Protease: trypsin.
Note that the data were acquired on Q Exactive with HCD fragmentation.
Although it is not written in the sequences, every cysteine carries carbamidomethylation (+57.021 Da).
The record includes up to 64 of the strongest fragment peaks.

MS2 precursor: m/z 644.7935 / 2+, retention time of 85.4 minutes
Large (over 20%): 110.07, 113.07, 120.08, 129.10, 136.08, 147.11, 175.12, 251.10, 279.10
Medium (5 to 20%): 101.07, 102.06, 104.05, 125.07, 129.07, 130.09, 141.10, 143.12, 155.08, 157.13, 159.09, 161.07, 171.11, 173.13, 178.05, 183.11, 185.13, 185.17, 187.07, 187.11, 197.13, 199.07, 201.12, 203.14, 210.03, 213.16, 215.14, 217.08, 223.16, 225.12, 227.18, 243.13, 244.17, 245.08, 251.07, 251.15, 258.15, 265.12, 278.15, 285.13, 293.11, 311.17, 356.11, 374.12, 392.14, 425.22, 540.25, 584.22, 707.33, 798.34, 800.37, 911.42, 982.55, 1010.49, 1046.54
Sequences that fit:
#1 DYVIEEDFMK [0.99]
Chemical formula: C58H85N11O20S | Calculated monoisotopic mass: 1287.5693 Da | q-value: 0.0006 | Observed mass: 1287.572 Da
Peak identities:
251.10	a2
129.10	y1-H2O
136.08	Y immonium
120.08	F immonium
279.10	b2
147.11	y1
130.09	y1-NH3
102.06	E immonium
215.14	IE-CO internal
185.17	VI-CO internal
278.15	y2
243.13	IE internal
911.42	y7
798.34	y6
425.22	y3
104.05	M immonium
356.11	EED-H2O internal
213.16	VI internal
540.25	y4
1010.49	y8
392.14	EDF internal
245.08	ED internal
225.12	IE-H2O internal
374.12	EED internal
217.08	ED-CO internal